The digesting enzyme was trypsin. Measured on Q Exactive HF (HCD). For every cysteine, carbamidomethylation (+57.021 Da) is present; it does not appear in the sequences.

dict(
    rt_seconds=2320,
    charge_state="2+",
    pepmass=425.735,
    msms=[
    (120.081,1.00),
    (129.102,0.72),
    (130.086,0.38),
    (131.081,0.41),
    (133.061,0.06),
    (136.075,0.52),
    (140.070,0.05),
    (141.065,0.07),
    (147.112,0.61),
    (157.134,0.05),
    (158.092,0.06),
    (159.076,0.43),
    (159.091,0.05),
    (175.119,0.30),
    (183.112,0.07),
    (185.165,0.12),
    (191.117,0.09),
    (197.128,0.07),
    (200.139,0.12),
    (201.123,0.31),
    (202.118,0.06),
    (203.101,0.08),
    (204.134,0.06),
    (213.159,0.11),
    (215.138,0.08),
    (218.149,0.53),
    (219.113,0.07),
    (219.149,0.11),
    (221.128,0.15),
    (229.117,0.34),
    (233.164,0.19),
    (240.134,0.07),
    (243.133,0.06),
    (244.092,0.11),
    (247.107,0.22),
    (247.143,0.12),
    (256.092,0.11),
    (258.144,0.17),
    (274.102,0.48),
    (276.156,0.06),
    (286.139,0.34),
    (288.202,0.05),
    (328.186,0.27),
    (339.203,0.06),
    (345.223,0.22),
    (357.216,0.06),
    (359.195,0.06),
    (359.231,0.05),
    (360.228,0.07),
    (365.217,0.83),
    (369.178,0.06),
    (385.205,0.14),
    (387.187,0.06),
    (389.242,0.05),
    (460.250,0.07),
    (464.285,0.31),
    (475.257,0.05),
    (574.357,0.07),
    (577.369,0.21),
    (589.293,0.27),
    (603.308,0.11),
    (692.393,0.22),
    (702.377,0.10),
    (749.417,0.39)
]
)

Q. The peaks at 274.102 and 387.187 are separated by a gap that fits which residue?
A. Here the gap is 113.085, a match for leucine or isoleucine (L/I) with its residue mass of 113.084.

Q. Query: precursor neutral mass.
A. Multiplying (m/z − 1.00728) by 2 gives a neutral mass of 849.455 Da.

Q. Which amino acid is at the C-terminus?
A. K (lysine).

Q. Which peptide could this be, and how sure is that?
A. {"TGDLVFAK": 0.99}

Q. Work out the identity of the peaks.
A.
immonium F 120.081
y1-18 129.102
y1-17 130.086
a2 131.081
b2-18 141.065
y1 147.112
b2 159.076
internal LV-28 185.165
internal FA-28 191.117
y2-18 200.139
y2-17 201.123
internal LV 213.159
y2 218.149
internal FA 219.113
internal VF-28 219.149
internal DL 229.117
internal VF 247.143
b3-18 256.092
b3 274.102
internal GDL 286.139
internal DLV 328.186
internal LVF 360.228
y3 365.217
b4-18 369.178
internal GDLV 385.205
b4 387.187
y4 464.285
internal DLVF 475.257
y5 577.369
y6 692.393
y7 749.417

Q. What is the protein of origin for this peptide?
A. HDGF like 1 (Hdgfl1, Q2VPR5), residues 11 to 18.

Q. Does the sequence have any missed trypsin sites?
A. No missed cleavages.

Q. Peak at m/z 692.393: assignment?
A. m/z 692.393: y6, the last 6 residues (DLVFAK), charge 1+.